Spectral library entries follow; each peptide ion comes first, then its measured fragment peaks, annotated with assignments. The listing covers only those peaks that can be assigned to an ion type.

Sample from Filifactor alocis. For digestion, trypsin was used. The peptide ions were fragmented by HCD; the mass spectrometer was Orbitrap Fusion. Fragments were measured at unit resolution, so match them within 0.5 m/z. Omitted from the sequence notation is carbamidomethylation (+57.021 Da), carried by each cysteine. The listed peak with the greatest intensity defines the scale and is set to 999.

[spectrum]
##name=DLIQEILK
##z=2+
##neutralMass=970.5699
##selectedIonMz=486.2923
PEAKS
744.37	202 "y6 iso1"
743.36	607 "y6"
631.32	119 "y5 iso1"
630.30	368 "y5"
614.26	52 "y5-NH3 iso1"
613.30	193 "y5-NH3"
612.31	85 "y5-H2O"
599.12	27 "b5"
503.31	19 "y4 iso1"
502.29	133 "y4"
484.20	147 "y4-H2O"
373.23	79 "y3"
342.15	22 "b3"
260.15	97 "y2"
242.07	66 "y2-H2O"
229.07	290 "b2"
201.04	999 "a2"
147.04	65 "y1"
How sure: 0.99

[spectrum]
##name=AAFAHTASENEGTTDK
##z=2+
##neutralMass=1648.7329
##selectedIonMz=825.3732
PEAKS
1360.65	86 "y13"
1153.43	177 "y11 iso1"
1152.34	607 "y11"
1052.44	177 "y10 iso1"
1051.34	416 "y10"
981.26	71 "y9 iso1"
980.38	199 "y9"
893.35	74 "y8"
816.50	999 "precursor-H2O²⁺"
789.66	100 "y15²⁺"
754.26	197 "y14²⁺"
680.71	115 "y13²⁺"
670.37	75 "b7"
645.21	279 "y12²⁺"
636.37	219 "y12-H2O²⁺"
600.26	81 "b6 iso1"
599.24	197 "b6"
581.15	144 "b6-H2O"
521.11	152 "y5"
498.20	157 "b5"
470.21	299 "a5"
363.13	89 "y3"
361.04	73 "b4"
290.08	237 "b3"
262.12	108 "y2 or a3"
245.15	74 "y2-NH3"
147.02	114 "y1"
How sure: 0.99